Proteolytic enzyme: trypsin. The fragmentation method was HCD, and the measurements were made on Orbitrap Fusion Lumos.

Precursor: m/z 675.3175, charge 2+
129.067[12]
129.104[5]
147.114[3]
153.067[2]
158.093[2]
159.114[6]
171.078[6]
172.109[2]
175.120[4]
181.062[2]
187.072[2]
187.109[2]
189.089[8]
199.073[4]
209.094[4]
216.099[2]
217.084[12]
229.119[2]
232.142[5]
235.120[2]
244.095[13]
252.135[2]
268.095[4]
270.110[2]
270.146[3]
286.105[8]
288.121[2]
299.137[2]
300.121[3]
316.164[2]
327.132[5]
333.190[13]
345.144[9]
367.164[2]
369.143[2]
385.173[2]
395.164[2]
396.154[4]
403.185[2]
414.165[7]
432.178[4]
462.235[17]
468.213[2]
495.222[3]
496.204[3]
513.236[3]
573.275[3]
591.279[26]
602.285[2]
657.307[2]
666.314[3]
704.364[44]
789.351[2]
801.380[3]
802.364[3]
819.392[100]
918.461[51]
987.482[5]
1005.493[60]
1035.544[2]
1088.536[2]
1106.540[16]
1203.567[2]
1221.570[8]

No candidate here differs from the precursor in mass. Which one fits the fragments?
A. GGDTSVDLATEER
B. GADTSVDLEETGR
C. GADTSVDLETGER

Select B (GADTSVDLEETGR). How many b and y ions does each candidate match? 1 for A, 15 for B and 13 for C.

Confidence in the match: confident
Fragment ions:
ion	m/z
b2	129.067
y1-NH3	158.093
internal-SV-CO	159.114
internal-TS-H2O	171.078
y1	175.120
internal-AD	187.072
internal-SV	187.109
internal-TS	189.089
internal-DT-H2O	199.073
a3	216.099
internal-DT	217.084
internal-DL	229.119
y2	232.142
b3	244.095
internal-ADT-H2O	270.110
internal-ADT	288.121
y3-NH3	316.164
b4-H2O	327.132
y3	333.190
b4	345.144
internal-DTSV	403.185
b5-H2O	414.165
b5	432.178
y4	462.235
b6-H2O	513.236
y5	591.279
y11-H2O++	602.285
parent-H2O++	666.314
y6	704.364
y7-H2O	801.380
y7-NH3	802.364
y7	819.392
y8	918.461
y9-H2O	987.482
y9	1005.493
y10-H2O	1088.536
y10	1106.540
y11-H2O	1203.567
y11	1221.570